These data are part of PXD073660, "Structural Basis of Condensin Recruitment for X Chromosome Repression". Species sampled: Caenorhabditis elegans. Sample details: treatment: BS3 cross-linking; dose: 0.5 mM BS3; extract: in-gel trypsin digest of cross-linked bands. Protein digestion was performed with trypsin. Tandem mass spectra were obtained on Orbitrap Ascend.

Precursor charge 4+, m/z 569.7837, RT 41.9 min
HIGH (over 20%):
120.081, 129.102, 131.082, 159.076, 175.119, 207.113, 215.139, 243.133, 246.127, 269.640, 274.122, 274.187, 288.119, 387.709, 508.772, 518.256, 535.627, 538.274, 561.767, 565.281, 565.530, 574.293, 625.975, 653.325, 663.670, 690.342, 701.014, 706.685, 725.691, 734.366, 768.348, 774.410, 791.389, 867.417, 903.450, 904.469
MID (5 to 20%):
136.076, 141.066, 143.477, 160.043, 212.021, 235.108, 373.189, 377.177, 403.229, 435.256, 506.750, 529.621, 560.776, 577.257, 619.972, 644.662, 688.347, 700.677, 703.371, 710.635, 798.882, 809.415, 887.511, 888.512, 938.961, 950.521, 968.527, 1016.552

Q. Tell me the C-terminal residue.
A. Arginine [R].

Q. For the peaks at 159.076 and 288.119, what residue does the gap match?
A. The gap equals 129.043 and corresponds to glutamate (E), which has a residue mass of 129.043.

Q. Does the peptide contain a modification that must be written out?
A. Yes; carbamidomethylation on K15.

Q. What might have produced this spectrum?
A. TGELEENKDIMLEAK[Carbamidomethyl]DEVR
Confidence: probable, 90%

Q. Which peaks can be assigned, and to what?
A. 175.12 is y_1 +R; 274.19 is y_2 +V; 403.23 is y_3 +E; 518.26 is y_4 +D; 703.37 is y_5 +K[Carbamidomethyl]; 774.41 is y_6 +A; 387.71 is y_6(2+); 903.45 is y_7 +E; 508.77 is y_8(2+) +L; 574.29 is y_9(2+) +M; 688.35 is y_11(2+) +DI; 809.42 is y_13(2+) +NK; 625.98 is y_15(3+) +EE; 663.67 is y_16(3+) +L; 706.69 is y_17(3+) +E; 725.69 is y_18(3+) +G; 159.08 is b_2 +TG; 288.12 is b_3 +E; 141.07 is b_2-H2O; 131.08 is a_2; 565.53 is precursor-NH3(4+); 215.14 is internal EL-CO; 243.13 is internal EL

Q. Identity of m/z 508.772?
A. Peak at m/z 508.772, assigned y_8(2+): the last 8 residues (LEAKDEVR), charge 2+.

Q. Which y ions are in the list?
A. y1, y2, y3, y4, y5, y6, y7, y8, y9, y11, y13, y15, y16, y17 and y18.

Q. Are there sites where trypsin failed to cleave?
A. Cleavage was missed after K8, for a total of 1.

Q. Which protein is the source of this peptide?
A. Chromosome condensation protein dpy-27 (dpy-27, P48996), residues 354 to 372.